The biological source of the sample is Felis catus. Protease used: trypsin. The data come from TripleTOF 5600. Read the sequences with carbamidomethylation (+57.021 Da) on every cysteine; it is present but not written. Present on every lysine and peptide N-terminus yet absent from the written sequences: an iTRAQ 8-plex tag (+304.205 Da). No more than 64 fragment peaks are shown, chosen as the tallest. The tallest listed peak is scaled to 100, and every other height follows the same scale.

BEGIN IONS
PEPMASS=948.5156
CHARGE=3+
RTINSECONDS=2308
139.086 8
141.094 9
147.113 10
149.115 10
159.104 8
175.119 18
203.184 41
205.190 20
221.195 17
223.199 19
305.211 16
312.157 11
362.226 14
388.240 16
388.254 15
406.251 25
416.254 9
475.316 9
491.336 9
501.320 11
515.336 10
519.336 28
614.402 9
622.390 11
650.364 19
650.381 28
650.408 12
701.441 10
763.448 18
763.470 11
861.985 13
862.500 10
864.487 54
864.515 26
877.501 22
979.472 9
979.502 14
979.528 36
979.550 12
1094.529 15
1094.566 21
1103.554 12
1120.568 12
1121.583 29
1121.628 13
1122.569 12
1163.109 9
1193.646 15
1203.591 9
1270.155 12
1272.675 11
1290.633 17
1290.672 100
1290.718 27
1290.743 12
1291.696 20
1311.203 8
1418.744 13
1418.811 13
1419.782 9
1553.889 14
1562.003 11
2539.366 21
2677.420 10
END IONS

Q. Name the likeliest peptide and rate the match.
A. TLMLNEDKPVDDYSVVLQR
Confidence in the match: 99%

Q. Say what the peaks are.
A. y1 (175.119); y3 (416.254); y4 (515.336); y5 (614.402); y6 (701.441); y7 (864.487); y8 (979.528); y9 (1094.566); y11 (1290.672); y12++ (861.985); y17++ (1163.109); b2 (519.336); b3 (650.381); b4 (763.470); b5 (877.501); b7 (1121.583); b8 (1553.889); y11-H2O (1272.675); b7-H2O (1103.554); a3 (622.390); internal-PVD (312.157); cleaved tag (305.211)